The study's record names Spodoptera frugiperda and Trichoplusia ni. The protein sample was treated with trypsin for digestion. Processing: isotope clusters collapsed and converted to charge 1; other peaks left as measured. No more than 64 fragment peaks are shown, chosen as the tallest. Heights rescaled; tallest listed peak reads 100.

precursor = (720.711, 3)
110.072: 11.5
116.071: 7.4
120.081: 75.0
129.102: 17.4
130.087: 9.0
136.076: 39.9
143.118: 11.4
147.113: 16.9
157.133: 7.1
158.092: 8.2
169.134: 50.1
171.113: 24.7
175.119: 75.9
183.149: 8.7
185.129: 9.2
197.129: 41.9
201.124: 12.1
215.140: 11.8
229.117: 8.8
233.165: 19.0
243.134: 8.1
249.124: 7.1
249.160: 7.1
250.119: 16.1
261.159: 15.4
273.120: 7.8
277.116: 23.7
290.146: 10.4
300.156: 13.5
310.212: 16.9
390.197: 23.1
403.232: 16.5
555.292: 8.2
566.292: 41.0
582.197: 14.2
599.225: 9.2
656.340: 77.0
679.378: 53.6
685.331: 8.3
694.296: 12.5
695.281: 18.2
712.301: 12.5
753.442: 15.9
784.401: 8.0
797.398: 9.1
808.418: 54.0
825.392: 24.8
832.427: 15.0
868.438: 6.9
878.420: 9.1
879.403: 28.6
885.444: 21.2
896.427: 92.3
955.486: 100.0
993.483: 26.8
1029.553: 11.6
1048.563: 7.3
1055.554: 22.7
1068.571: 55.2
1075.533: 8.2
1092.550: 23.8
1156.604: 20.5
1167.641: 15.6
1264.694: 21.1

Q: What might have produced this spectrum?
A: QGM[Oxidation]HEILAPVLFELYLDR (near certain)

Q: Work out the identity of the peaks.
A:
  175.119 y1
  290.146 y2
  403.232 y3
  566.292 y4
  679.378 y5
  808.418 y6
  955.486 y7
  1068.571 y8
  1167.641 y9
  1264.694 y10
  599.225 b5
  712.301 b6
  825.392 b7
  896.427 b8
  993.483 b9
  1092.550 b10
  273.120 y2-NH3
  582.197 b5-NH3
  694.296 b6-H2O
  695.281 b6-NH3
  832.427 b8-CH4SO
  878.420 b8-H2O
  879.403 b8-NH3
  1075.533 b10-NH3
  158.092 a2
  797.398 a7
  868.438 a8
  157.133 int. LA-CO
  169.134 int. PV-CO
  185.129 int. LA
  197.129 int. PV
  201.124 int. LD-CO
  215.140 int. EI-CO
  229.117 int. LD
  233.165 int. LF-CO
  243.134 int. EI
  249.124 int. FE-CO
  261.159 int. LF
  277.116 int. FE
  310.212 int. PVL
  110.072 Imm-H
  120.081 Imm-F
  136.076 Imm-Y

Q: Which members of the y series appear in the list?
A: y1, y2, y3, y4, y5, y6, y7, y8, y9 and y10.